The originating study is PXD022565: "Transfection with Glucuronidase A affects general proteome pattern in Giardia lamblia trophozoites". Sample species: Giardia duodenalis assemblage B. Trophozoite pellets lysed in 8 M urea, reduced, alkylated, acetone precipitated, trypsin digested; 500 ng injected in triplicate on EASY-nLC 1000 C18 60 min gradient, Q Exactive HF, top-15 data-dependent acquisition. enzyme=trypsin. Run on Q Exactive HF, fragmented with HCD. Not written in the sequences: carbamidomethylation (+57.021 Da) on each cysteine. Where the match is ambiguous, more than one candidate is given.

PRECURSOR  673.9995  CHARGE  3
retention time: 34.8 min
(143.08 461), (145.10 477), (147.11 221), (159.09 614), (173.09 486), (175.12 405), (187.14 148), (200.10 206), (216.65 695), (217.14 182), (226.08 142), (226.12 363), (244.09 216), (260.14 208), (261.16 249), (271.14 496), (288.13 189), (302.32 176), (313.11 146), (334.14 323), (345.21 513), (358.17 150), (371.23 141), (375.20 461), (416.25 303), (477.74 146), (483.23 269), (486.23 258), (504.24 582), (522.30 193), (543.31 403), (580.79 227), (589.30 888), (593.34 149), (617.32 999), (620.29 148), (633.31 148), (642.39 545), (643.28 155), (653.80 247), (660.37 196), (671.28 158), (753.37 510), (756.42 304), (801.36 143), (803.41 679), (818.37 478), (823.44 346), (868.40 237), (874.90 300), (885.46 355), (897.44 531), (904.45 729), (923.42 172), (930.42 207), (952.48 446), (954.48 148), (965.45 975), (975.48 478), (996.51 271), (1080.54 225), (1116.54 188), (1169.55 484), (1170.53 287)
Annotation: 617.32 [y5], 904.45 [y7], 803.41 [y6], 159.09 [imm W], 504.24 [y4], 642.39 [b6], 975.48 [y8], 375.20 [y3], 543.31 [b5], 885.46 [b8], 756.42 [b7], 486.23 [y4-H2O], 261.16 [y2], 147.11 [y1], 1116.54 [b10], 358.17 [y3-NH3], 371.23 [b3]
Suggested sequence: KIETAVNECATWLENNK, near certain, 99%
PTMs: only the fixed ones | Elemental formula: C86H138N24O30S | Theoretical neutral mass: 2018.9731 Da | Error: +1.7 ppm | Matched intensity: 33% | Precursor neutral mass: 2018.977 Da
Likely co-fragmented peptide: LGPQEYMIAPTK (2+, m/z 674.36): 345.21 [y3], 416.25 [y4], 660.37 [y6], 823.44 [y7], 952.48 [y8], 1080.54 [y9]